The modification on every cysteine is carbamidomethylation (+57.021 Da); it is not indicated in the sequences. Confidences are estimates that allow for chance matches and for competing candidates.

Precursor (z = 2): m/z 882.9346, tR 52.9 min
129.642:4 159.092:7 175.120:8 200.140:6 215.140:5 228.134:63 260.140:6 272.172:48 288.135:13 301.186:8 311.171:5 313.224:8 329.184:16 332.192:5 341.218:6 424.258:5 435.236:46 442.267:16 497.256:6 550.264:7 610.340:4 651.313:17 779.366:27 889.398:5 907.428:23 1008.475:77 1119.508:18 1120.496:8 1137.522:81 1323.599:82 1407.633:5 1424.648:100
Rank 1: GGIITWETQQTDYPR - 99%
Modified residues: none
Chemical formula: C78H117N21O26
Theoretical neutral mass: 1763.8479 Da
Error: +3.8 ppm
Matched intensity: 93%
Cleavages seen: 12 of 14
Species: Brucella abortus
Measured neutral mass: 1763.855 Da
Order not shown by the fragments: G1-I3
Fragment annotation:
159.092 → imm. W
175.120 → y1
200.140 → a3
215.140 → internal-IT
228.134 → b3
260.140 → internal-TW-28
272.172 → y2
288.135 → internal-TW
313.224 → a4
341.218 → b4
424.258 → b5-18
435.236 → y3
442.267 → b5
550.264 → y4
610.340 → b6-18
651.313 → y5
779.366 → y6
907.428 → y7
1008.475 → y8
1119.508 → y9-18
1120.496 → y9-17
1137.522 → y9
1323.599 → y10
1407.633 → y11-17
1424.648 → y11

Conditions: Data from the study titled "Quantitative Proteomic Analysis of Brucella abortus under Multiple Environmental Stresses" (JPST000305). Organism(s): Brucella abortus. Recorded for this sample: strain: 104-M; material: cells. The digest was prepared with trypsin. The instrument used was Q Exactive.